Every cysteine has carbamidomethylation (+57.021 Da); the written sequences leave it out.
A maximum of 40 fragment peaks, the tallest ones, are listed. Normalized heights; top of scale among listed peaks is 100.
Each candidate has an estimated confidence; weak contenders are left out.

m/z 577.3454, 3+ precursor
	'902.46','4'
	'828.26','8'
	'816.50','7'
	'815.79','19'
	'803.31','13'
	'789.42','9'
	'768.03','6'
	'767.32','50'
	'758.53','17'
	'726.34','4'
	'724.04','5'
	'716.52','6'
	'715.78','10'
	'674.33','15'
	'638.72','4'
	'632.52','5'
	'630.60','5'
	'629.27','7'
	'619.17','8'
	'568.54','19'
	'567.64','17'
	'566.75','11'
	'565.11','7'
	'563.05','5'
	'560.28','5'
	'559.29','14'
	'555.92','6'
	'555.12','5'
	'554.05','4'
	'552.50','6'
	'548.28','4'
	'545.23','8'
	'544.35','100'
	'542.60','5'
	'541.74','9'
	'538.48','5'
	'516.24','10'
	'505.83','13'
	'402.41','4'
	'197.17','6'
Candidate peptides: {"VPSVSSSALVSSLHLLK[Label:13C(6)]": 0.99}
Formula: C71[13C]6H134N20O24
Error: +3.6 ppm
Intensity explained: 57%
Bond coverage: 9 of 16
Protein: Coatomer subunit gamma-1 (Copg1, Q9QZE5)
Position in protein: 152-168
Protein's organism: Mus musculus
Fragment ions: {"y4+": 516.24, "y5+": 629.27, "y6+": 716.52, "y7+": 803.31, "y8+": 902.46, "y13++": 674.33, "y15++": 767.32, "y16++": 815.79, "b2+": 197.17, "b9+": 828.26, "b16++": 789.42, "y15-H2O++": 758.53, "y16+++ or y10++": 544.35}

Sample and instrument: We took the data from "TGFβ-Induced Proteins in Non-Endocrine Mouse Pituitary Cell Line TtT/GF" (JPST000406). Sample species: Mus musculus. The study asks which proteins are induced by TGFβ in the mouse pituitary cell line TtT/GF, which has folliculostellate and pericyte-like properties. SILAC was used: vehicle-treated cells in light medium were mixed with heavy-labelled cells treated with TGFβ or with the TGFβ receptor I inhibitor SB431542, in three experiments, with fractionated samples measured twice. The sample: strain: TtT/GF; material: cultured cells; silac mix: vehicle (light) and SB431542 TGFβ receptor I inhibitor (heavy); fraction: fraction 24. The proteins were cleaved with trypsin. Instrument for these spectra: LTQ Orbitrap. MS2 resolution: low (0.5 m/z tolerance).